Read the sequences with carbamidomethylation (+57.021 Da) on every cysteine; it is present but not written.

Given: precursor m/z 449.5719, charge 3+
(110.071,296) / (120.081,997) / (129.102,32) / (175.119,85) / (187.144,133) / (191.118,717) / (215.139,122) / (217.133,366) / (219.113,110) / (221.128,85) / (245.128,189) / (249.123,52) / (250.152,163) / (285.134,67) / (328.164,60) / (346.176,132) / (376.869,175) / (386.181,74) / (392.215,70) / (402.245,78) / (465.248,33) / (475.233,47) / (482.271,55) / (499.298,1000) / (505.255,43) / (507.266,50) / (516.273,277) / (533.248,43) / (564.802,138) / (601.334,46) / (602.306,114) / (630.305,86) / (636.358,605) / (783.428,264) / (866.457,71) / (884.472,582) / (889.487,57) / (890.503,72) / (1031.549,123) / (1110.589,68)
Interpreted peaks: 175.119 -> y_1+; 402.245 -> y_3+; 499.298 -> y_4+; 250.152 -> y_4++; 636.358 -> y_5+; 783.428 -> y_6+; 392.215 -> y_6++; 884.472 -> y_7+; 1031.549 -> y_8+; 516.273 -> y_8++; 564.802 -> y_9++; 376.869 -> y_9+++; 219.113 -> b_2+; 482.271 -> y_4-NH3+; 866.457 -> y_7-H2O+; 507.266 -> y_8-H2O++; 1110.589 -> y_9-H2O+; 191.118 -> a_2+; 217.133 -> internal FP-CO; 221.128 -> internal FT-CO; 245.128 -> internal FP; 249.123 -> internal FT; 285.134 -> internal FH; 328.164 -> internal PFT-H2O; 346.176 -> internal PFT; 386.181 -> internal TFH; 533.248 -> internal FTFH; 630.305 -> internal PFTFH; 110.071 -> H immonium; 120.081 -> F immonium
Rank 1: AFPFTFHPNIR (very high)
PTMs: none
Molecular formula: C66H91N17O14
Share of listed intensity explained: 91%
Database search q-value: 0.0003
Protein match: N-acetyltransferase domain-containing protein (SMACR_12102, A0A8S9A360)
Location: 66-76
Species: Sordaria macrospora
Neutral mass: 1345.694 Da

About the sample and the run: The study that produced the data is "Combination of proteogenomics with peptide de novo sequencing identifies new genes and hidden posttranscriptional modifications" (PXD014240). The sample was obtained from Sordaria macrospora. Conditions of this sample: strain: R19027 (wild type); genotype: wild type; genome: PRJNA391581; material: mycelium; time: 7 days; medium: BMM liquid medium; method: trypsin digestion, pH 8. The enzyme used for digestion was trypsin.